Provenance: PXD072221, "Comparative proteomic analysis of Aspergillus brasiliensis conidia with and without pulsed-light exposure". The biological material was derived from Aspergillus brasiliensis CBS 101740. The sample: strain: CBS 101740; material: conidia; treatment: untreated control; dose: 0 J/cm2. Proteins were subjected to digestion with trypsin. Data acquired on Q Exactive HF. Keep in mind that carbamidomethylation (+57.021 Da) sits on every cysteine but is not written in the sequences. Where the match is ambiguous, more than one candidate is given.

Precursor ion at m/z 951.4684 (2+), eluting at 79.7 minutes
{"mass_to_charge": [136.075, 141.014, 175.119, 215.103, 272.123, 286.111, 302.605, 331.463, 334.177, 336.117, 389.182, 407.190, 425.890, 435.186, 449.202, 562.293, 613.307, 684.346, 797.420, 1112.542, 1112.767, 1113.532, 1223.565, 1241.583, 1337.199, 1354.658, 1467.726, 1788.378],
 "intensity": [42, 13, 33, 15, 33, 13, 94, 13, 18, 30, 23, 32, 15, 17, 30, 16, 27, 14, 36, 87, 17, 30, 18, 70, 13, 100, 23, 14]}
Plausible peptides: {"VDGYILEGEELAFYQR": "99%"}
Modifications: none | Chemical formula: C87H128N20O28 | Calculated monoisotopic mass: 1900.9207 Da | Mass error: +0.8 ppm | Cleavages seen: 10 of 15 | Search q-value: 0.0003 | Species: Aspergillus brasiliensis | Precursor neutral mass: 1900.922 Da
Fragment ions: 175.12 [y1]; 613.31 [y4]; 684.35 [y5]; 797.42 [y6]; 1112.54 [y9]; 1241.58 [y10]; 1354.66 [y11]; 1467.73 [y12]; 215.10 [b2]; 272.12 [b3]; 435.19 [b4]; 1223.57 [y10-H2O]; 407.19 [a4]; 334.18 [int(GYI)]; 336.12 [int(DGY)]; 449.20 [int(DGYI)]; 136.08 [immonium Y]